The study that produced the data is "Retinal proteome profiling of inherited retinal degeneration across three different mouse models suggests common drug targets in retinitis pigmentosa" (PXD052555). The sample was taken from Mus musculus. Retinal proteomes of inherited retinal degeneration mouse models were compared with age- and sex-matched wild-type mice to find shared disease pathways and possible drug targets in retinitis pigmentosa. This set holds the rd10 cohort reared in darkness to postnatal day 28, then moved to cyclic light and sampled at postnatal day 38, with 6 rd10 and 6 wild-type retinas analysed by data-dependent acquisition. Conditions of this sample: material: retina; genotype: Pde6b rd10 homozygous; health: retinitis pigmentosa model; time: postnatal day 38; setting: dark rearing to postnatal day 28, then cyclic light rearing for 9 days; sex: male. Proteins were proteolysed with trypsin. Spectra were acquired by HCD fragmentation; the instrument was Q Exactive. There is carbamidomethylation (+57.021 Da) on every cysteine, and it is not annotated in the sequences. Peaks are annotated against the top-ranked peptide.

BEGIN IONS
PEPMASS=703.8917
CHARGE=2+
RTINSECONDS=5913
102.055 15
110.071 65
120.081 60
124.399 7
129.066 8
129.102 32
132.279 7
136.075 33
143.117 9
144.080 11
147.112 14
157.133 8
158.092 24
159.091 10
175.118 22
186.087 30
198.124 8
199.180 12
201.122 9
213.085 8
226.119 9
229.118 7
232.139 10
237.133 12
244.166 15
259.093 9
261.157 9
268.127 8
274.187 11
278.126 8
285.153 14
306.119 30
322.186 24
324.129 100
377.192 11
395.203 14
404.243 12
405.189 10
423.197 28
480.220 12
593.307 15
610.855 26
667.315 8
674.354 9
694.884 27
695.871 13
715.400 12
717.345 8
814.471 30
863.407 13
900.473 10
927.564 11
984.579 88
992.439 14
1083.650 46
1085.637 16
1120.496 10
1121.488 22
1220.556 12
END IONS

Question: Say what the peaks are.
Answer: y1 +R = 175.118, y2 +G = 232.139, y6 = 715.400, y7 +V = 814.471, y8 +L = 927.564, y9 +G = 984.579, y10 +V = 1083.650, y11^2 +H = 610.855, b3 +EGH = 324.129, b4 +V = 423.197, b5 +G = 480.220, b6 +L = 593.307, y1-NH3 = 158.092, b3-H2O = 306.119, b4-H2O = 405.189, b7-H2O = 674.354, a1 = 102.055, a4 = 395.203, prec-H2O^2 = 694.884, int(HV) = 237.133, imm(H) = 110.071

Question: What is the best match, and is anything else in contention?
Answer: EGHVGLVQELLGR, firm, 99%

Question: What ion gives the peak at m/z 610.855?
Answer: The signal at m/z 610.855 corresponds to y11^2, namely the last 11 residues (HVGLVQELLGR), charge 2+.

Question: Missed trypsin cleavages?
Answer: No missed cleavages.

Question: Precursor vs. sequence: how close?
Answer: The theoretical value, m/z 703.8912, yields a relative error of +0.8 ppm.